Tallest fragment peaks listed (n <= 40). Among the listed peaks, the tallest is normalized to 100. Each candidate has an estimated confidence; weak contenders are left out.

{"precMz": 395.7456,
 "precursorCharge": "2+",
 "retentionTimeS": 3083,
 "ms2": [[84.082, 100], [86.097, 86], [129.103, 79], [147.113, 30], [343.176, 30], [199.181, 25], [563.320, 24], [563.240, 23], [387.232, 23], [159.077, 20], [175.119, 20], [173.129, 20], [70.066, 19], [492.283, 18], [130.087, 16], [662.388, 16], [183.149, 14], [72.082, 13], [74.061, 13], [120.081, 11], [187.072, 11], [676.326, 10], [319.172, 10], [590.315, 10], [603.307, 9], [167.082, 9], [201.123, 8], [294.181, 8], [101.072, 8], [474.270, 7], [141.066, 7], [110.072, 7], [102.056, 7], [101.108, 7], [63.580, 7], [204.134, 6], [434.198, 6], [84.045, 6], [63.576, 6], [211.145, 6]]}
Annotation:
y1 +K: 147.113
y2 +F: 294.181
y4 +PT: 492.283
y5 +A: 563.320
y6 +V: 662.388
y1-H2O: 129.103
y1-NH3: 130.087
y4-H2O: 474.270
b2-NH3: 211.145
a1: 101.108
parent-NH3^2: 387.232
imm. P: 70.066
imm. V: 72.082
imm. T: 74.061
imm. K-NH3: 84.082
imm. F: 120.081
Best match: KVAPTFK (confident)
Modifications: none
Calculated mass: 789.4749 Da
Precursor error: +2.2 ppm
Share of listed intensity explained: 52%
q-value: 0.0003
Order taken from the database: P4-T5

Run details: Recorded for this sample: organism: Synechococcus; treatment: cyanophage infection. Proteolytic enzyme: trypsin. Instrument used: Q Exactive. Fragmentation used: HCD.